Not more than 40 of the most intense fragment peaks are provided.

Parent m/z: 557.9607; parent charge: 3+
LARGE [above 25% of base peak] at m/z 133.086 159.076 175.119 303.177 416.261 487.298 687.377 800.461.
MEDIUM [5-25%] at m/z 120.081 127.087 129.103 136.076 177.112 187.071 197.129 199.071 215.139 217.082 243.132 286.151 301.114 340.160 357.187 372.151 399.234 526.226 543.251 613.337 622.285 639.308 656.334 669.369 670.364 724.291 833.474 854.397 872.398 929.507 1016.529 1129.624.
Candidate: [+43.0058]-DANAKLSELEAALQR
Certainty: moderate, 75%
Could also be: DANAK[+43.0058]LSELEAALQR [very low, 25%]
Measured neutral mass: 1670.860 Da
Matched peaks (best match):
ion	m/z
y1	175.119
internal SE-H2O	199.071
internal EL-CO	215.139
internal SE	217.082
internal EL	243.132
y2-NH3	286.151
y2	303.177
y3-NH3	399.234
y3	416.261
y4	487.298
b5-NH3	526.226
b5	543.251
b6-NH3	639.308
b6	656.334
y6-H2O	669.369
y6	687.377
y7	800.461
b8-H2O	854.397
y8	929.507
y9	1016.529
y10	1129.624

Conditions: Organism(s): Homo sapiens. Sample details: strain: LoVo. Peptides were produced with trypsin as the protease. Frag. method: HCD.